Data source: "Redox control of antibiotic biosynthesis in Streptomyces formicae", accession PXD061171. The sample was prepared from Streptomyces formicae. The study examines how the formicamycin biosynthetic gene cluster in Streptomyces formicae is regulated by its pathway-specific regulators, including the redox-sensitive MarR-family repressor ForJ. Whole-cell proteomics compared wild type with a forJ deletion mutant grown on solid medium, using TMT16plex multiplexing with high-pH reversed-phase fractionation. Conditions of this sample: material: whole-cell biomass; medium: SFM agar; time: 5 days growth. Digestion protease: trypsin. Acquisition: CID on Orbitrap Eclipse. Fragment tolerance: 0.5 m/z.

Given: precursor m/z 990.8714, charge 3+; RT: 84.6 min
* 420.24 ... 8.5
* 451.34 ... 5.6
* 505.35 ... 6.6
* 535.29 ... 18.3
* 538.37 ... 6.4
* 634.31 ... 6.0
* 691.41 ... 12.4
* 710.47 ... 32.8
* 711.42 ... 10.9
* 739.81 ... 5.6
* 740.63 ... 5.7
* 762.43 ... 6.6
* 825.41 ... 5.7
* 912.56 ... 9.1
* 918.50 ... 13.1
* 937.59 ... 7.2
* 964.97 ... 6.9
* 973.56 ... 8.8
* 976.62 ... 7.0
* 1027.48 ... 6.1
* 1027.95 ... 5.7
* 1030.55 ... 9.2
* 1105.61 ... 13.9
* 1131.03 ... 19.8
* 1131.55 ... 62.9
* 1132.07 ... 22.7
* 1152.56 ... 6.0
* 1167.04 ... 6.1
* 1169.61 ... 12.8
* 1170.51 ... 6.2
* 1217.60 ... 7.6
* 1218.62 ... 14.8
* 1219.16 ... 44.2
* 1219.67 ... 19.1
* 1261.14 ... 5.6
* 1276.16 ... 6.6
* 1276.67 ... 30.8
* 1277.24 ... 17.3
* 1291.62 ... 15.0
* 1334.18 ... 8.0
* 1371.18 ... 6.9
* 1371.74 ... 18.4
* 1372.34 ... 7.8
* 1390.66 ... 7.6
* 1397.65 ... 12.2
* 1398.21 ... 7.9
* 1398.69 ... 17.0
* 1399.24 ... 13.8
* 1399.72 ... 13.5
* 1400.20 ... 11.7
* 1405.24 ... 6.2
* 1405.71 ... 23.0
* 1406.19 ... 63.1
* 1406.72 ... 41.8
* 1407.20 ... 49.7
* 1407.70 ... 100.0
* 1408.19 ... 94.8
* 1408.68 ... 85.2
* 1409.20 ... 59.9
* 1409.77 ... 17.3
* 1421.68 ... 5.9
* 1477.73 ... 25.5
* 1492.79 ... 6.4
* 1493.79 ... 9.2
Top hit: [TMTpro]-DDVQGVYAGLRPLLAGESDATSK[TMTpro]
Certainty: 0.90
Runners-up: -
Modified residues: a TMTpro tag on the N-terminus and a TMTpro tag on K23
Precursor mass error: -1.1 ppm
Backbone bonds with an ion: 12 of 22
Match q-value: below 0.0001
Neutral mass: 2969.592 Da
Residues the ladder does not order: G5-V6, Y7-R11, P12-L14, A15-E17, A20-T21
Peaks accounted for: b19^2 1131.55 | y21^2 1219.16 | y4 710.47 | y22^2 1276.67 | b2 535.29 | y19^2 1105.61 | b6 918.50 | y9 1169.61 | y4 M+1 711.42 | b17^2 1030.55 | y6 912.56 | b1 420.24 | b4 762.43 | y12 1492.79 | y2 538.37 | y9 M+1 1170.51 | b3 634.31 | y5 825.41 | y1 451.34 | b11^2 739.81